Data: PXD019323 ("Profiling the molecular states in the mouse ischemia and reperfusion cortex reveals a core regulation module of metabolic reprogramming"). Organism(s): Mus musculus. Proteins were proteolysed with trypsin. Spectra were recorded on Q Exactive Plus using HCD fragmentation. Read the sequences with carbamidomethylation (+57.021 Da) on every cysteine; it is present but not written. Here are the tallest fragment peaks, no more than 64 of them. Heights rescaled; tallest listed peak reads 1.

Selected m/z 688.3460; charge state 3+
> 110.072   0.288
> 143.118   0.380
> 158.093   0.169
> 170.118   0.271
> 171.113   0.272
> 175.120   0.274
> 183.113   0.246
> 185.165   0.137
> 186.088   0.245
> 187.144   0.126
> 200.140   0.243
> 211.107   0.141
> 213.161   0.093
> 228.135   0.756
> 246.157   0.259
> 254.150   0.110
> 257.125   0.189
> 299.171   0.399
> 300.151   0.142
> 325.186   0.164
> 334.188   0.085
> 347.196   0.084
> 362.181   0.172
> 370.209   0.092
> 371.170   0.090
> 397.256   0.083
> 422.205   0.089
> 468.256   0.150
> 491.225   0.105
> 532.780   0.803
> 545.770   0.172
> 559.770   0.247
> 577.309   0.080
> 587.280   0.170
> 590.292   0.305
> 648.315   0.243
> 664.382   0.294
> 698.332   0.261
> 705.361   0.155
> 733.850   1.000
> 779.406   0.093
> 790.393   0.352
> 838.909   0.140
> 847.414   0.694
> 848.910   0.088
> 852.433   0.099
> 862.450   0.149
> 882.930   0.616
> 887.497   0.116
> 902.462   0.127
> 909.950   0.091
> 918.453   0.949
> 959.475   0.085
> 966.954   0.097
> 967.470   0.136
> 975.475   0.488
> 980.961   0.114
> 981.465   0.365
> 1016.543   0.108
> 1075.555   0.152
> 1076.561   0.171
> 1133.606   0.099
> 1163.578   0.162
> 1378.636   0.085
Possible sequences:
1. INAANIATDDERDK[hydroxyisobutyryl]FAGR [good, 85%]
PTMs: hydroxyisobutyrylation on K14
Calculated monoisotopic mass: 2062.0079 Da
Error: +4.0 ppm
Intensity explained: 61%
Backbone bonds with an ion: 13 of 17
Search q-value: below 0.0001
From protein: Sodium/potassium-transporting ATPase subunit beta-2 (Atp1b2, P14231)
Residues: 263-280
Organism: Mus musculus
Marked peaks: 175.120 -> y1 | 664.382 -> y5 | 779.406 -> y6 | 468.256 -> y7(2+) | 532.780 -> y8(2+) | 590.292 -> y9(2+) | 698.332 -> y11(2+) | 733.850 -> y12(2+) | 790.393 -> y13(2+) | 847.414 -> y14(2+) | 882.930 -> y15(2+) | 918.453 -> y16(2+) | 975.475 -> y17(2+) | 228.135 -> b2 | 299.171 -> b3 | 370.209 -> b4 | 158.093 -> y1-NH3 | 1378.636 -> y11-NH3 | 838.909 -> y14-NH3(2+) | 966.954 -> y17-NH3(2+) | 211.107 -> b2-NH3 | 981.465 -> b10-H2O | 200.140 -> a2 | 186.088 -> NA internal | 257.125 -> NAA internal | 371.170 -> NAAN internal